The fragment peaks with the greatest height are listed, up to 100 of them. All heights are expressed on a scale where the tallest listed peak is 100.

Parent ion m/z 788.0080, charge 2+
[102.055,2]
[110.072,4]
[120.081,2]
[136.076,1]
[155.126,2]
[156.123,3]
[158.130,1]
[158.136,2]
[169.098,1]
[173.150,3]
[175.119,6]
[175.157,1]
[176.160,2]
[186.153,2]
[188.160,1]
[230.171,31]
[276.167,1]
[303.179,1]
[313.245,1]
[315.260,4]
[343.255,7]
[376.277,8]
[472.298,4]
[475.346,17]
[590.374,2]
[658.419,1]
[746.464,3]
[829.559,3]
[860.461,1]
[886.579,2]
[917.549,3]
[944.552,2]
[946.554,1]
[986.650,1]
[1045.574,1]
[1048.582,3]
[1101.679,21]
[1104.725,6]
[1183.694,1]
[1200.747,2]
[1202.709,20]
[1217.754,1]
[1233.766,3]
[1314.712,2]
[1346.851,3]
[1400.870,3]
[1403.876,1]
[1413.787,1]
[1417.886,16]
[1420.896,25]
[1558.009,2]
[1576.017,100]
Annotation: 376.277: y1, 475.346: y2, 590.374: y3, 746.464: y5, 343.255: b1, 472.298: b2, 829.559: b3, 886.579: b4, 315.260: a1, 102.055: E immonium, 230.171: cleaved tag
Candidate: [TMT6plex]-LEK[TMT6plex]GVDVK[TMT6plex] (90%)
Mods: a TMT 6/10/11-plex tag on the N-terminus, a TMT 6/10/11-plex tag on K3 and a TMT 6/10/11-plex tag on K8
Formula: C63[13C]12H130N13[15N]3O19
Calculated mass: 1574.0012 Da
Precursor mass error: +0.2 ppm
Matched intensity: 24%
Bond coverage: 7 of 7
Protein's organism: Homo sapiens
Observed mass: 1574.001 Da

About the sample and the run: Sampled organism(s): Homo sapiens. Sample conditions: strain: iPSC line with NKX2-1 GFP and SFTPC tdTomato reporters; material: iPSC-derived alveolar epithelial type 2 cells; genotype: doxycycline-inducible KRAS G12D in AAVS1; extract: whole proteome; tmt mix: doxycycline vs vehicle. The proteins were cleaved with trypsin. The measurements were made on Q Exactive HF-X. Note that fragments of known charge are reported as if singly charged.